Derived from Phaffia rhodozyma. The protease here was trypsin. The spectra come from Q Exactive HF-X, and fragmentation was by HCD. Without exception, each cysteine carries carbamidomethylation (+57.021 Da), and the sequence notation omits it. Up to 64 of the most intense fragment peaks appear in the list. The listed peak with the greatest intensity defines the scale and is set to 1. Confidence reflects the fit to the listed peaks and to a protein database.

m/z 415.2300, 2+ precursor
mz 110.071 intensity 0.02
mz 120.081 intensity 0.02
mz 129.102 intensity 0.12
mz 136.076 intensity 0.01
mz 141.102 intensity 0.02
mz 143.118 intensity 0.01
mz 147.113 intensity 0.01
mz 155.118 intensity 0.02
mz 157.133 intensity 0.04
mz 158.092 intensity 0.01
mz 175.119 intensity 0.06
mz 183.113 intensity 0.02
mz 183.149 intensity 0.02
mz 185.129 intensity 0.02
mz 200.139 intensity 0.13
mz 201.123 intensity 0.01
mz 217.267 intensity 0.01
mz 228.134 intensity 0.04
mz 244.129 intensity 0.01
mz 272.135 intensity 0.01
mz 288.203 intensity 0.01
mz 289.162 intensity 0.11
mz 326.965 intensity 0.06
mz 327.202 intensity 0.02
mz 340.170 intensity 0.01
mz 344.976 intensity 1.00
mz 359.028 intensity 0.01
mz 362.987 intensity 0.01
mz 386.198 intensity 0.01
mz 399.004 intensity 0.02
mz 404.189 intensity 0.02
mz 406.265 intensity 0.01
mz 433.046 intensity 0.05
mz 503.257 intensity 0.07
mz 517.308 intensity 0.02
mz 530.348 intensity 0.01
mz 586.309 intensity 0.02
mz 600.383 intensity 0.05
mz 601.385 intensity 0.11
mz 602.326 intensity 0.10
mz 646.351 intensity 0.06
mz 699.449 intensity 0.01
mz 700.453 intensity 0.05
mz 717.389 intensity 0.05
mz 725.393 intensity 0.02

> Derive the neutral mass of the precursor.
828.445 Da, obtained as 2 × (m/z − 1.00728).

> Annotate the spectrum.
158.092,y1-NH3
175.119,y1
200.139,a2
228.134,b2
272.135,y2-NH3
289.162,y2
327.202,b3
404.189,y3
503.257,y4
602.326,y5

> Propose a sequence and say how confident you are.
NLVVDNR
Estimated confidence: 99%
Close rivals: nothing close

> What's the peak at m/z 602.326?
The signal at m/z 602.326 corresponds to y5, namely the last 5 residues (VVDNR), charge 1+.

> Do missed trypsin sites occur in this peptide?
No, none.

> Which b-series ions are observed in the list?
b2 and b3.

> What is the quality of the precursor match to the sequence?
The error is +0.1 ppm, given a calculated m/z of 415.2300.